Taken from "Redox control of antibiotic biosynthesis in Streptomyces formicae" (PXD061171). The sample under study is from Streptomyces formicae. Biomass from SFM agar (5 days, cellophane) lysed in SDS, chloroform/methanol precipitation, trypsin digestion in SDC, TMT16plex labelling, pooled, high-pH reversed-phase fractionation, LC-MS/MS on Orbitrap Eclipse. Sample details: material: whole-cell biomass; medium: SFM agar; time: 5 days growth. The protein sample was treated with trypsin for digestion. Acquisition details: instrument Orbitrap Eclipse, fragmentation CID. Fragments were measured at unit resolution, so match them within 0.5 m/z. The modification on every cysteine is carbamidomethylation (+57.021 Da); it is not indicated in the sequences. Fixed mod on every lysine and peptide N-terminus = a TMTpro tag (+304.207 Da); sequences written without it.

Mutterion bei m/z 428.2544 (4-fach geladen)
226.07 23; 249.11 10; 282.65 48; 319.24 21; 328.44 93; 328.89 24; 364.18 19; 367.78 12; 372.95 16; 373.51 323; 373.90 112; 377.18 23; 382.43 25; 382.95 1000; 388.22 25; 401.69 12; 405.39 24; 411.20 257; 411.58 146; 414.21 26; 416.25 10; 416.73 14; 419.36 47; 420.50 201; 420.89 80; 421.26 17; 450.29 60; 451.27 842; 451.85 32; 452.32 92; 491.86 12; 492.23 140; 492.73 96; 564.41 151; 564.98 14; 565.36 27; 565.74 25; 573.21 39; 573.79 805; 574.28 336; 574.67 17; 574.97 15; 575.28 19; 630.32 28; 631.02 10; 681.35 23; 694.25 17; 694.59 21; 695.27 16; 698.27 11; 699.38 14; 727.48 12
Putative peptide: HREQQYLK
Assignment confidence: good, 95%
Not ruled out: none in contention
Chemical formula: C64[13C]14H126N18[15N]4O20
Theoretical neutral mass: 1708.9870 Da
Intensity explained: 55%
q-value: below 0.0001
Assignments:
| m/z | ion |
|---|---|
| 382.95 | b6(3+) |
| 414.21 | a1 |
| 451.27 | y1 |
| 492.23 | b5(2+) or y5(2+) |
| 564.41 | y2 |
| 573.79 | b6(2+) |
| 630.32 | b7(2+) |